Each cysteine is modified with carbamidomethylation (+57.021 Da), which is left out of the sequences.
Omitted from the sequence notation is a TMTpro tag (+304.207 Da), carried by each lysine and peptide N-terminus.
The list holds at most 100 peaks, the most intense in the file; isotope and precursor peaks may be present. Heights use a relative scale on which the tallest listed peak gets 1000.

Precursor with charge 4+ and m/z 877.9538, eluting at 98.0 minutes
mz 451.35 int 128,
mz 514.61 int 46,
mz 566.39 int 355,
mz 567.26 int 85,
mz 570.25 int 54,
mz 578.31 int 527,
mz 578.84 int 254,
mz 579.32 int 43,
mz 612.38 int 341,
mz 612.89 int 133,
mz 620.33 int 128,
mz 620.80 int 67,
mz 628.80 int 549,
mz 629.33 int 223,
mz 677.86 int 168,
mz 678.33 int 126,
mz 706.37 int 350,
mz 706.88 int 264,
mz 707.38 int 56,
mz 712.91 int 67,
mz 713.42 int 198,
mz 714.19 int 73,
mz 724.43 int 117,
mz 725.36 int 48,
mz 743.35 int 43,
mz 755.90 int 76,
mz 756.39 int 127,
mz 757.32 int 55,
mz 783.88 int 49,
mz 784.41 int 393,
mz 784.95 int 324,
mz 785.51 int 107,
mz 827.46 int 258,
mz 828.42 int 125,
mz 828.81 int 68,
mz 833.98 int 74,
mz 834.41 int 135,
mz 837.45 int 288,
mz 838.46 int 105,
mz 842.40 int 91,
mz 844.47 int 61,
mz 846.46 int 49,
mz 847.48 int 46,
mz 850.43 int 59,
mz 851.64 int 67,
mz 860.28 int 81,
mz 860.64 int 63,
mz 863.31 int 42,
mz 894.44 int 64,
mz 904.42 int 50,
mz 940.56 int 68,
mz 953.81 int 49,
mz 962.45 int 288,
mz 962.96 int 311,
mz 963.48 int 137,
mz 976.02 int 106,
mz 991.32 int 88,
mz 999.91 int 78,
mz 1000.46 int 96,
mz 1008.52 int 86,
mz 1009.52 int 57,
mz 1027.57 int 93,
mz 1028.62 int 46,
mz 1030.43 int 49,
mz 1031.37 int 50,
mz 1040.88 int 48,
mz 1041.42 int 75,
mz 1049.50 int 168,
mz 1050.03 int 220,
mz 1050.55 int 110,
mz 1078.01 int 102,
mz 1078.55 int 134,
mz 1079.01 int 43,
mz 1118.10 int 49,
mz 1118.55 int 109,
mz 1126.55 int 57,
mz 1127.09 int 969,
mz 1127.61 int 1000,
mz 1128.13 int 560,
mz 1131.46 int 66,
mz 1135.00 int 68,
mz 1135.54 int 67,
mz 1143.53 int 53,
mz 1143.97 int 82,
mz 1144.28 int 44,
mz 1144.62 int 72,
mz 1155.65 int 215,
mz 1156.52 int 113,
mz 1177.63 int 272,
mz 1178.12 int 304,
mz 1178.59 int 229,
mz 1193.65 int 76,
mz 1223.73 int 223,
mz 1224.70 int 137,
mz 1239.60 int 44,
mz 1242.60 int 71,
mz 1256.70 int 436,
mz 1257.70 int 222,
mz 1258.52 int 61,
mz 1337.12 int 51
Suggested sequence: ANSFIGNFTPEDGSTVGVGMPVSINFDK (almost certain)
Molecular formula: C144[13C]14H244N34[15N]4O49S
Precursor mass error: +0.6 ppm
Backbone bonds with an ion: 18 of 27
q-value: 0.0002
Protein match: Putative lipoprotein (KY5_5078, A0A291QF03)
Species: Streptomyces formicae
Observed mass: 3507.786 Da
What each peak is: 1127.09: y19++ | 578.31: b8++ | 1256.70: b9+ | 784.41: y12++ | 566.39: y2+ | 706.37: b4-H2O+ or y10++ | 612.38: y8++ | 837.45: b5+ | 1177.63: y20++ | 827.46: y4+ | 1223.73: y8+ | 1257.70: b9+ isotope | 1155.65: b8+ | 713.42: y3+ | 677.86: y9++ or b10++ | 1049.50: b18++ | 1224.70: y8+ isotope | 451.35: y1+ | 828.42: y4+ isotope | 724.43: b4+ | 1156.52: b8+ isotope | 838.46: b5+ isotope | 1078.01: b19++ | 1027.57: y6+ | 1008.52: b7+ | 567.26: y2+ isotope | 755.90: y11++ | 833.98: y13++ | 940.56: y5+ | 894.44: b6+ | 725.36: b4+ isotope | 1028.62: y6+ isotope

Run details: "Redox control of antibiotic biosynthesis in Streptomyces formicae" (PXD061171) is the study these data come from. Organism: Streptomyces formicae. Sample conditions: material: whole-cell biomass; medium: SFM agar; time: 5 days growth. Digestion protease: trypsin. For these measurements the instrument was Orbitrap Eclipse and fragmentation was done by CID. Fragment m/z values are accurate only to about 0.5.